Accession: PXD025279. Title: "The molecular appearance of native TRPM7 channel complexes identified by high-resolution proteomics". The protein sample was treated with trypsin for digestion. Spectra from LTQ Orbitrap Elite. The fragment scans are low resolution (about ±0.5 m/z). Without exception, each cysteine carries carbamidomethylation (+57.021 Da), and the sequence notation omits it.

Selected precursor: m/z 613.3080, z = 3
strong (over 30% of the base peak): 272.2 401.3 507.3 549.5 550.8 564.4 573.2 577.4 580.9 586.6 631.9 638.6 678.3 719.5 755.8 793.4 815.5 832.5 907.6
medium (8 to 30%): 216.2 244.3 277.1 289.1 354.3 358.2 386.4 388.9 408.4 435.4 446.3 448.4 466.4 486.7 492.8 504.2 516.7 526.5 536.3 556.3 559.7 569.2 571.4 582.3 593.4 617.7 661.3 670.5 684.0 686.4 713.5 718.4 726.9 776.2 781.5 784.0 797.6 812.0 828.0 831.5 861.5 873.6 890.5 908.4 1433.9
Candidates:
1. FEKVITNVNDNYEPR (0.99)
Modified residues: none
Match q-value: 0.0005
Source protein: Complement C1q subcomponent subunit B (C1qb, P31721)
Protein's organism: Rattus norvegicus
Precursor neutral mass: 1836.902 Da
Order not fixed by the main ion series: F1-E2, V4-T6, N7-V8, P14-R15
Fragment annotation: 272.2 y2; 277.1 b2; 401.3 y3; 466.4 b8(2+); 504.2 b4 or y8(2+); 564.4 y4; 580.9 b10(2+); 661.3 y5-17; 678.3 y5; 718.4 b6; 719.5 b12(2+); 781.5 y13(2+); 784.0 b13(2+); 793.4 y6; 832.5 b7 or b14(2+); 907.6 y7; 1433.9 y12